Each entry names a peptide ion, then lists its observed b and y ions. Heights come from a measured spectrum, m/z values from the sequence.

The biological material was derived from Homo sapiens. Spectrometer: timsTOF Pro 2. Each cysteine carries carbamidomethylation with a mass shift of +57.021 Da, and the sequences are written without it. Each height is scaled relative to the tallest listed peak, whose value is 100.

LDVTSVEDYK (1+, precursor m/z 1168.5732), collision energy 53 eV
[
653.314 ... 34 = y_5
841.394 ... 77 = y_7
859.404 ... 100 = b_8
940.462 ... 74 = y_8
1022.468 ... 20 = b_9
1055.489 ... 22 = y_9
]

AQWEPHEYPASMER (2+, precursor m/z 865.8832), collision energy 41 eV
[
386.182 ... 100 = b_3
515.225 ... 57 = b_4
690.324 ... 96 = y_6
853.387 ... 70 = y_7
1216.542 ... 40 = y_10
]

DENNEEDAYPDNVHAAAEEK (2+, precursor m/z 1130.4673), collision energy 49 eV
[
476.235 ... 63 = y_4
602.205 ... 82 = b_5
755.368 ... 64 = y_7
846.275 ... 100 = b_7
854.437 ... 41 = y_8
917.312 ... 59 = b_8
1080.375 ... 66 = b_9
1083.506 ... 62 = y_10
1177.428 ... 63 = b_10
1180.559 ... 65 = y_11
1529.687 ... 9 = y_14
]

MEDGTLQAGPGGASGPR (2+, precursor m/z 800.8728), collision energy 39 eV
[
329.193 ... 34 = y_3
376.117 ... 60 = b_3
416.225 ... 34 = y_4
433.139 ... 48 = b_4
534.186 ... 40 = b_5
544.284 ... 50 = y_6
601.305 ... 3 = y_7
647.271 ... 50 = b_6
698.358 ... 4 = y_8
755.379 ... 100 = y_9
775.329 ... 25 = b_7
826.417 ... 30 = y_10
846.366 ... 31 = b_8
954.475 ... 27 = y_11
1057.462 ... 30 = b_11
1067.559 ... 32 = y_12
1225.628 ... 32 = y_14
1329.574 ... 31 = b_15
1340.655 ... 21 = y_15
]

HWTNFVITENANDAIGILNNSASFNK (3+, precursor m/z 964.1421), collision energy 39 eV
[
384.188 ... 75 = y_7 2+
408.224 ... 53 = y_3
495.256 ... 27 = y_4
564.777 ... 38 = b_9 2+
582.804 ... 30 = y_11 2+
639.346 ... 30 = y_12 2+
686.305 ... 46 = b_5
771.852 ... 53 = b_13 2+
785.373 ... 14 = b_6
807.371 ... 100 = b_14 2+
863.913 ... 24 = b_15 2+
881.411 ... 41 = y_8
892.424 ... 42 = b_16 2+
898.457 ... 37 = b_7
948.966 ... 56 = b_17 2+
994.495 ... 19 = y_9
999.505 ... 31 = b_8
1107.579 ... 30 = y_10
1119.551 ... 51 = b_20 2+
1128.547 ... 31 = b_9
1164.601 ... 27 = y_11
1277.685 ... 31 = y_12
]

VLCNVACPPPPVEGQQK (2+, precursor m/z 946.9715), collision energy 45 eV
[
373.190 ... 75 = b_3
487.233 ... 48 = b_4
586.302 ... 65 = b_5
657.339 ... 21 = b_6
785.415 ... 100 = y_7
817.370 ... 66 = b_7
882.468 ... 60 = y_8
914.422 ... 53 = b_8
979.521 ... 46 = y_9
1076.573 ... 76 = y_10
1236.604 ... 38 = y_11
1307.641 ... 34 = y_12
]

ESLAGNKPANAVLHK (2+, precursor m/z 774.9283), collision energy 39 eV
[
284.172 ... 70 = y_2
330.166 ... 89 = b_3
397.256 ... 8 = y_3
401.203 ... 60 = b_4
496.324 ... 97 = y_4
700.362 ... 83 = b_7
752.441 ... 45 = y_7
849.494 ... 29 = y_8
977.589 ... 31 = y_9
1148.653 ... 68 = y_11
1152.601 ... 100 = b_12
1265.685 ... 52 = b_13
]

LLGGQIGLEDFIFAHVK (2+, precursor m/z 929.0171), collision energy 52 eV
[
341.218 ... 52 = b_4
383.240 ... 100 = y_3
454.277 ... 39 = y_4
469.277 ... 39 = b_5
582.361 ... 50 = b_6
601.346 ... 41 = y_5
639.382 ... 42 = b_7
714.430 ... 15 = y_6
752.466 ... 59 = b_8
861.498 ... 65 = y_7
976.525 ... 13 = y_8
1105.568 ... 28 = y_9
1218.652 ... 87 = y_10
1275.673 ... 28 = y_11
1388.757 ... 41 = y_12
]

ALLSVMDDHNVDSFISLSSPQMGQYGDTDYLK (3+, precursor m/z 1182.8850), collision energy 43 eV
[
385.245 ... 58 = b_4
423.260 ... 16 = y_3
538.287 ... 35 = y_4
639.335 ... 88 = y_5
758.343 ... 47 = y_13 2+
772.856 ... 32 = b_14 2+
801.859 ... 91 = y_14 2+
811.383 ... 12 = y_7
829.398 ... 62 = b_15 2+
845.375 ... 88 = y_15 2+
845.407 ... 58 = b_8
872.914 ... 52 = b_16 2+
901.917 ... 49 = y_16 2+
929.456 ... 45 = b_17 2+
945.433 ... 100 = y_17 2+
972.972 ... 22 = b_18 2+
974.447 ... 50 = y_8
1001.975 ... 52 = y_18 2+
1102.505 ... 47 = y_9
1159.527 ... 29 = y_10
1194.564 ... 48 = b_22 2+
1195.578 ... 5 = b_11
1290.567 ... 44 = y_11
1397.637 ... 67 = b_13
1418.626 ... 34 = y_12
1454.660 ... 88 = b_27 2+
1515.678 ... 56 = y_13
1581.705 ... 51 = y_28 2+
1689.742 ... 46 = y_15
]

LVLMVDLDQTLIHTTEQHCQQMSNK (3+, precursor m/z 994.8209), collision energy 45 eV
[
326.244 ... 65 = b_3
348.188 ... 76 = y_3
457.284 ... 58 = b_4
479.228 ... 97 = y_4
556.353 ... 48 = b_5
607.287 ... 50 = y_5
814.849 ... 83 = y_13 2+
895.376 ... 64 = y_7
927.933 ... 59 = y_15 2+
1042.486 ... 18 = y_17 2+
1044.543 ... 74 = b_18 2+
1100.000 ... 54 = y_18 2+
1156.542 ... 100 = y_19 2+
1214.055 ... 57 = y_20 2+
1263.589 ... 48 = y_21 2+
1329.109 ... 62 = y_22 2+
1385.651 ... 60 = y_23 2+
1435.186 ... 58 = y_24 2+
]

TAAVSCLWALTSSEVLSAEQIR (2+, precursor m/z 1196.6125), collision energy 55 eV
[
343.198 ... 59 = b_4
416.262 ... 74 = y_3
430.230 ... 100 = b_5
590.260 ... 90 = b_6
616.341 ... 41 = y_5
703.344 ... 52 = b_7
703.373 ... 54 = y_6
915.526 ... 7 = y_8
960.461 ... 37 = b_9
1073.545 ... 41 = b_10
1131.600 ... 92 = y_10
1218.632 ... 58 = y_11
]

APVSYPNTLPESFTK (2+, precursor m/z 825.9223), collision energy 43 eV
[
268.166 ... 21 = b_3
355.198 ... 24 = b_4
482.261 ... 29 = y_4
518.261 ... 13 = b_5
611.304 ... 12 = y_5
615.314 ... 14 = b_6
708.356 ... 100 = y_6
729.357 ... 13 = b_7
821.440 ... 7 = y_7
830.404 ... 16 = b_8
922.488 ... 6 = y_8
943.488 ... 10 = b_9
1036.531 ... 8 = y_9
1133.584 ... 39 = y_10
1256.616 ... 11 = b_12
1296.647 ... 28 = y_11
1383.679 ... 12 = y_12
1482.747 ... 5 = y_13
]